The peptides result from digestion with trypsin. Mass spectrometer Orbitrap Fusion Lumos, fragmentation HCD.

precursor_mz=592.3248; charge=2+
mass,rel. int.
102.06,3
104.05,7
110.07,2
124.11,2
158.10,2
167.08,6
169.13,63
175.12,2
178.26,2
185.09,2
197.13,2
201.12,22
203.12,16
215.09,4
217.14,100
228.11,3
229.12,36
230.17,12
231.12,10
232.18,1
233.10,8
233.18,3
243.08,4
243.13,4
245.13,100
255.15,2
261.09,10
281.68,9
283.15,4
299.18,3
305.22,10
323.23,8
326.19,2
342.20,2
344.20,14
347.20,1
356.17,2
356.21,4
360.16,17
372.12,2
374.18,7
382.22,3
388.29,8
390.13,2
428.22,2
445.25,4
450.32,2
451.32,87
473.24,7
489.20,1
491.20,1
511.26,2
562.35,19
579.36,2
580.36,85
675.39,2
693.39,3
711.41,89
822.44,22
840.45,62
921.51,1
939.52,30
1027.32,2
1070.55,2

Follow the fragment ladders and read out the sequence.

Precursor (2+) at m/z 592.3248: neutral mass 1182.635 Da.

In the y series, reading runs from the C-terminus and begins at water plus a proton (19.018):
y1 451.32: +432.30 = K(+304.21)
y2 580.36: +129.04 = E
y3 711.41: +131.05 = M
y4 840.45: +129.04 = E
y5 939.52: +99.07 = V
y6 1070.55: +131.03 = M
From the final y ion to the whole peptide (MH+): 113.09 = L/I

b ions read from the N-terminal end; the starting point is a proton (1.007):
b2 245.13: +244.12 = a gap consistent with F + P, or L/I + M
b3 344.20: +99.07 = V
b4 473.24: +129.04 = E
From the end of the b ladder to the whole peptide (MH+, less water): 692.39 = a gap, not read here

The matching sequence is LMVEMEK[TMTpro], which has a calculated mass of 1182.631 Da. The mass differences alone cannot distinguish L from I.

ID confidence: secure, 99%
Ion assignments: 217.14 a2, 245.13 b2, 711.41 y3, 451.32 y1, 580.36 y2, 840.45 y4, 229.12 internal-VE, 939.52 y5, 201.12 internal-VE-28, 822.44 y4-18, 562.35 y2-18, 360.16 internal-MVE, 203.12 internal-MV-28, 344.20 b3, 305.22 whole tag, 231.12 internal-MV, 261.09 internal-EM, 233.10 internal-EM-28, 104.05 imm M, 473.24 b4, 243.08 internal-EM-18, 445.25 a4, 102.06 imm E, 693.39 y3-18, 326.19 b3-18, 372.12 internal-EME-18, 390.13 internal-EME, 1070.55 y6, 491.20 internal-MVEM, 921.51 y5-18, 489.20 internal-VEME